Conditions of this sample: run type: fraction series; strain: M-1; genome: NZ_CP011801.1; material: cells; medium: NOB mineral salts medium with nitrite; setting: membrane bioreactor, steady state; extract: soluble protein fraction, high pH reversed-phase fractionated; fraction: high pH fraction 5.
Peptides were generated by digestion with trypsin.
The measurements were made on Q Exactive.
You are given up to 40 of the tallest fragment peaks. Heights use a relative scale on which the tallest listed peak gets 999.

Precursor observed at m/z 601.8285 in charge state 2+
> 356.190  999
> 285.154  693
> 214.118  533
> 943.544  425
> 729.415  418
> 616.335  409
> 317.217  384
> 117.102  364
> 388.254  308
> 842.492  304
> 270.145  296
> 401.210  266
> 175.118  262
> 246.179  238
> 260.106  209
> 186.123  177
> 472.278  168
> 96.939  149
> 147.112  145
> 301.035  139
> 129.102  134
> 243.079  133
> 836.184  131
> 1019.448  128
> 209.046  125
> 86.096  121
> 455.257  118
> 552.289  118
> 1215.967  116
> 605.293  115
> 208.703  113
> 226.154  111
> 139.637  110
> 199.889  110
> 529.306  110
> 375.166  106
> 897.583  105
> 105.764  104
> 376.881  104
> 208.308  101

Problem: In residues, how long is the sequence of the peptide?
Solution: A total of 10 residues.

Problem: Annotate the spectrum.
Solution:
175.118: y1+ +R
401.210: y3+ +PE
529.306: y4+ +K
616.335: y5+ +S
729.415: y6+ +L
842.492: y7+ +L
943.544: y8+ +T
472.278: y8++
552.289: y9++ +C[Carbamidomethyl]
260.106: b2+ +VC[Carbamidomethyl]
375.166: internal-C[Carbamidomethyl]TL
86.096: L/I immonium

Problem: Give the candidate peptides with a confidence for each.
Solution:
#1 VC[Carbamidomethyl]TLLSKPER [firm, 99%]

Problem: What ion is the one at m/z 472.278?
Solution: The ion observed at m/z 472.278 is y8++. It represents the last 8 residues (TLLSKPER), charge 2+.

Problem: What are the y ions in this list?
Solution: y1, y3, y4, y5, y6, y7, y8 and y9.